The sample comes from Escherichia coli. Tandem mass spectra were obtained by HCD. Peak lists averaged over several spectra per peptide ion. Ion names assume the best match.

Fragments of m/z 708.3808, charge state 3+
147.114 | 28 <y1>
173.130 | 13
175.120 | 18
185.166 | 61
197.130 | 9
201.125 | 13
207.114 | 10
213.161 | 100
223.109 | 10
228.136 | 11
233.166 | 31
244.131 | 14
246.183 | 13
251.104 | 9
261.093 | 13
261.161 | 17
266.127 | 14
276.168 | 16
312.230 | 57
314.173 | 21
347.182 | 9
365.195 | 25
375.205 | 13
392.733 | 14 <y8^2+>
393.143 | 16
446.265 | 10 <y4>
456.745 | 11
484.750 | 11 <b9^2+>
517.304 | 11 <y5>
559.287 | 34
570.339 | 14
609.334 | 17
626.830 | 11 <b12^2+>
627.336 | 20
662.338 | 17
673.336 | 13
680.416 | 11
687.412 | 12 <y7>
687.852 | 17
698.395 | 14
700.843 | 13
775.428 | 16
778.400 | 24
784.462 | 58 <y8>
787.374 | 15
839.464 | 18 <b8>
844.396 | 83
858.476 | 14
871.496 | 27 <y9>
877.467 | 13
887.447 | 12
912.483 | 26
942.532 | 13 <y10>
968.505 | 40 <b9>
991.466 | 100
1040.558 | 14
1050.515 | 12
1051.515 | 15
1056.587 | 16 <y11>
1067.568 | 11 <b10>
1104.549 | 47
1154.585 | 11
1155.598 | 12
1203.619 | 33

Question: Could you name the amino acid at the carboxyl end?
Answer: K, lysine.

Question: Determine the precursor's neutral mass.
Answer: From (m/z − 1.00728) × 3 we get 2122.121 Da.

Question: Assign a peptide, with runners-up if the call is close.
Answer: ANRGPLVMEVNASPGLAGIEK
Estimated confidence: confident, 99%
Other possibilities: none in contention

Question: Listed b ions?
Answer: b8, b9, b10 and b12.